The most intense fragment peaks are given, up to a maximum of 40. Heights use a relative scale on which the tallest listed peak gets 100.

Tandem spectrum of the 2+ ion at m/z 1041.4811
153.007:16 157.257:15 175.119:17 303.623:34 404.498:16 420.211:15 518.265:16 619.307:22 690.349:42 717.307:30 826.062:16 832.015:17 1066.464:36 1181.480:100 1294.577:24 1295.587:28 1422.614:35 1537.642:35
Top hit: VALNFDQIDC[+57.0215]TDATNQTR [firm, 99%]
Mods: carbamidomethylation on C10
Elemental formula: C85H136N26O33S
Explained intensity: 69%
Backbone bonds with an ion: 9 of 17
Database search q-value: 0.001
Observed mass: 2080.948 Da
Order taken from the database: V1-F5, C10-D12, N15-T17
Fragment annotation: 1181.480 -> y10; 690.349 -> y6; 1066.464 -> y9; 1537.642 -> y13; 1422.614 -> y12; 1295.587 -> y11 M+1; 1294.577 -> y11; 619.307 -> y5; 175.119 -> y1; 518.265 -> y4

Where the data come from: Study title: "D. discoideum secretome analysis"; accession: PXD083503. Biological source: Dictyostelium discoideum. Recorded for this sample: material: culture supernatant (secretome); treatment: starvation; time: 6 h; medium: phosphate buffer-sorbitol with 100 µM CaCl2. Proteolytic enzyme: trypsin. Run on Q Exactive.